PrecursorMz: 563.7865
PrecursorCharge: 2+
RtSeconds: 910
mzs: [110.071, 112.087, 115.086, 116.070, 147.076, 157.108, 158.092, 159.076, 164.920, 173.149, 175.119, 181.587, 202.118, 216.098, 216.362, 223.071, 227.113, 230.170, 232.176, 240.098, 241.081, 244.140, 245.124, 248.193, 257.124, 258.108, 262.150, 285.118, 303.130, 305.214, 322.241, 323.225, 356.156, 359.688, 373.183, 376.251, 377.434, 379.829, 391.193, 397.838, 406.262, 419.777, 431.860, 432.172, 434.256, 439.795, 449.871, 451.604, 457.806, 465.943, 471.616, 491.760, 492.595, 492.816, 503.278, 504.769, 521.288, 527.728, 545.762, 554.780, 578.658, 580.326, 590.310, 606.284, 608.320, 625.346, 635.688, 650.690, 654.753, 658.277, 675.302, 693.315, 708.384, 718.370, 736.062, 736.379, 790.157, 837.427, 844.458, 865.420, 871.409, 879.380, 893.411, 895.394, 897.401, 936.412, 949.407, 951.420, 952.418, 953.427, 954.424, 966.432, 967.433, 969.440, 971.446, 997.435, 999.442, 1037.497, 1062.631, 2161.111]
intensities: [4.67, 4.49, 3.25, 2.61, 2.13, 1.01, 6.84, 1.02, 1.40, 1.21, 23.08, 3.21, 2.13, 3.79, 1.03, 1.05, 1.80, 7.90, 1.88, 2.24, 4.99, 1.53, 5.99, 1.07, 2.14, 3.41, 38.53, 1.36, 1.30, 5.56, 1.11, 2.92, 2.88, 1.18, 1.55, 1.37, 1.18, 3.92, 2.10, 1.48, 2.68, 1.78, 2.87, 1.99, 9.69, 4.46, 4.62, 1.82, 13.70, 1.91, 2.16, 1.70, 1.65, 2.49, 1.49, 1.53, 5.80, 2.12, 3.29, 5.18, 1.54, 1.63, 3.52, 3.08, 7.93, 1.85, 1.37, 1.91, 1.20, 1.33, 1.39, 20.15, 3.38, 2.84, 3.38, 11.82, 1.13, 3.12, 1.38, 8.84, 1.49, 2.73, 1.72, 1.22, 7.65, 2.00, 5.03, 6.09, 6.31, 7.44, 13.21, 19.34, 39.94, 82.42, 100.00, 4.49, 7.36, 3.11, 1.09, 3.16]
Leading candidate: [+304.2071]-ESSQESR [confident]
Mods: a TMTpro tag on the N-terminus; Elemental formula: C38[13C]7H76N12[15N]2O19; Monoisotopic mass: 1125.5587 Da; Precursor error: -0.2 ppm; Share of listed intensity explained: 30%; Backbone bonds with an ion: 6 of 6; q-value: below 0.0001; Source protein: Potassium channel tetramerisation domain containing 14 (Kctd14, A0A0U1RNG7); Organism: Mus musculus; Measured neutral mass: 1125.558 Da; Stretches of unproven order: none
Fragment matches: 112.087 = imm. R-NH3, 157.108 = y1-H2O, 158.092 = y1-NH3, 175.119 = y1, 244.140 = y2-H2O, 245.124 = y2-NH3, 262.150 = y2, 285.118 = int SSQ-H2O, 303.130 = int SSQ, 305.214 = intact tag, 373.183 = y3-H2O, 391.193 = y3, 406.262 = a1, 432.172 = int SSQE, 434.256 = b1, 503.278 = b2-H2O, 521.288 = b2, 554.780 = precursor-H2O^2, 580.326 = a3, 590.310 = b3-H2O, 606.284 = y5, 608.320 = b3, 675.302 = y6-H2O, 693.315 = y6, 708.384 = a4, 718.370 = b4-H2O, 736.379 = b4, 837.427 = a5, 865.420 = b5

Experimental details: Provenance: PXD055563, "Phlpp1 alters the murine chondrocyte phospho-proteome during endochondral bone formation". Sample: Mus musculus. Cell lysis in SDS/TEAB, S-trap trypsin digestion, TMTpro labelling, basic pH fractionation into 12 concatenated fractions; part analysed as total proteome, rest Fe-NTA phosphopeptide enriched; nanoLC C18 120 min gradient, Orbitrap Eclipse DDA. Recorded for this sample: material: chondrocytes; extract: total protein (unenriched); fraction: 05. The digest was prepared with trypsin.